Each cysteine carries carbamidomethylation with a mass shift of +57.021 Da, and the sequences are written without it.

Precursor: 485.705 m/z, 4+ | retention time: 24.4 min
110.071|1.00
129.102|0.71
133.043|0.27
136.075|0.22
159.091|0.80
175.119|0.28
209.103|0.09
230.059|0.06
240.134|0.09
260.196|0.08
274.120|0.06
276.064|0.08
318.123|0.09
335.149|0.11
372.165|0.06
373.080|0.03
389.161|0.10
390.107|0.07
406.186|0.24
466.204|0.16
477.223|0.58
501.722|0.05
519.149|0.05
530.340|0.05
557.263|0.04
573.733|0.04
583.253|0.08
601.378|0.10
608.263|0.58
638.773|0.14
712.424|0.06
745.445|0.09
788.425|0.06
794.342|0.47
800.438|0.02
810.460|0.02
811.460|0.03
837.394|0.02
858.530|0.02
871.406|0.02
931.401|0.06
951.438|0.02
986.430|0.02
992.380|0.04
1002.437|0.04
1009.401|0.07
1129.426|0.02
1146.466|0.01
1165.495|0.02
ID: CDNEKQYAHWMAACR, 99%
Formula: C80H118N26O25S3
Explained intensity: 80%
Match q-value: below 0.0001
From protein: Fermitin family homolog 2 (FERMT2, Q96AC1)
Residues: 458-472
Taxon: Homo sapiens
Observed mass: 1938.791 Da
Order taken from the database: C1-D2, K5-Q6
Peaks accounted for:
110.071|1.00 (H immonium)
129.102|0.71 (?)
133.043|0.27 (a1)
136.075|0.22 (Y immonium)
159.091|0.80 (W immonium)
175.119|0.28 (y1)
209.103|0.09 (AH internal)
230.059|0.06 (?)
240.134|0.09 (?)
260.196|0.08 (?)
274.120|0.06 (MAA internal)
276.064|0.08 (b2)
318.123|0.09 (y2-NH3)
335.149|0.11 (y2)
372.165|0.06 (YAH internal)
373.080|0.03 (b3-NH3)
389.161|0.10 (y3-NH3)
390.107|0.07 (b3)
406.186|0.24 (y3)
466.204|0.16 (y7 2+)
477.223|0.58 (y4)
501.722|0.05 (y8 2+)
519.149|0.05 (b4)
530.340|0.05 (?)
557.263|0.04 (?)
573.733|0.04 (b9 2+)
583.253|0.08 (y9 2+)
601.378|0.10 (?)
608.263|0.58 (y5)
638.773|0.14 (y10-NH3 2+)
712.424|0.06 (?)
745.445|0.09 (?)
788.425|0.06 (?)
794.342|0.47 (y6)
800.438|0.02 (?)
810.460|0.02 (?)
811.460|0.03 (?)
837.394|0.02 (?)
858.530|0.02 (?)
871.406|0.02 (?)
931.401|0.06 (y7)
951.438|0.02 (?)
986.430|0.02 (?)
992.380|0.04 (b8-NH3)
1002.437|0.04 (y8)
1009.401|0.07 (b8)
1129.426|0.02 (b9-NH3)
1146.466|0.01 (b9)
1165.495|0.02 (y9)

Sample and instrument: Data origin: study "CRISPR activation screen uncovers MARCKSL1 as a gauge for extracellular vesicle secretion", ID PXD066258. Sampled organism(s): Homo sapiens. Enzymatic digestion was performed using trypsin. The method of fragmentation was HCD.